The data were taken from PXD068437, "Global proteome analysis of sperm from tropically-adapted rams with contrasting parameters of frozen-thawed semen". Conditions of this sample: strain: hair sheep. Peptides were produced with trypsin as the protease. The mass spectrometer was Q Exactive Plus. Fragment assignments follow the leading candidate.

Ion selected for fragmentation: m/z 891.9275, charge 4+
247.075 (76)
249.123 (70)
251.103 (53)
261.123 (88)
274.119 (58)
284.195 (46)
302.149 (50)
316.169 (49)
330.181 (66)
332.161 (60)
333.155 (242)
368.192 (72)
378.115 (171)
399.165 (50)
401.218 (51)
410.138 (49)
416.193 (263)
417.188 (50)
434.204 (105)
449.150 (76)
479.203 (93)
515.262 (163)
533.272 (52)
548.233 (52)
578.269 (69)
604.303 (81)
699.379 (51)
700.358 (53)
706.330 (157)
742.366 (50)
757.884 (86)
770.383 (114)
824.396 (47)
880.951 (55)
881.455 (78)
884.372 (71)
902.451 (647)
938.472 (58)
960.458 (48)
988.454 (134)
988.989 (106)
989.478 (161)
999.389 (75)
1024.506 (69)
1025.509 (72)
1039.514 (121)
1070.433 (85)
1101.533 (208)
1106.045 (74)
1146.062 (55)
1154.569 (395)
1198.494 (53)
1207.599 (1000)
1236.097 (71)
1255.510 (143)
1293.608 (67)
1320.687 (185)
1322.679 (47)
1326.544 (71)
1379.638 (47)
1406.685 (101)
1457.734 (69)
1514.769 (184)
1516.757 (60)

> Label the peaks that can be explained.
y4 = 479.203, y5 +V = 578.269, y6 +Q = 706.330, y8 +PV = 902.451, y9 +H = 1039.514, y11 +PA = 1207.599, y11++ = 604.303, y12 +L = 1320.687, y13 +H = 1457.734, y14 +G = 1514.769, y14++ = 757.884, y16++ +FV = 880.951, y17++ +D = 938.472, y18++ +T = 988.989, y19++ +A = 1024.506, y20++ +Y = 1106.045, y21++ +P = 1154.569, y22++ +Y = 1236.097, y22+++ = 824.396, y23++ +D = 1293.608, b3 +NAF = 333.155, b4 +T = 434.204, b5 +V = 533.272, y21-NH3++ = 1146.062, b4-H2O = 416.193, b5-H2O = 515.262, b7-H2O = 699.379, b7-NH3 = 700.358, internal-MD = 247.075, internal-FT = 249.123, internal-YP = 261.123, internal-VLA = 284.195, internal-LAM = 316.169, internal-PYA = 332.161, internal-MMD = 378.115, internal-MDY = 410.138, internal-AMMD = 449.150, internal-PYATD = 548.233, y16++ iso1 = 881.455

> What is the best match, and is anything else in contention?
NAFTVLAMMDYPYATDFVGHLPAHPVQVGC(cam)SR (prob. 99%)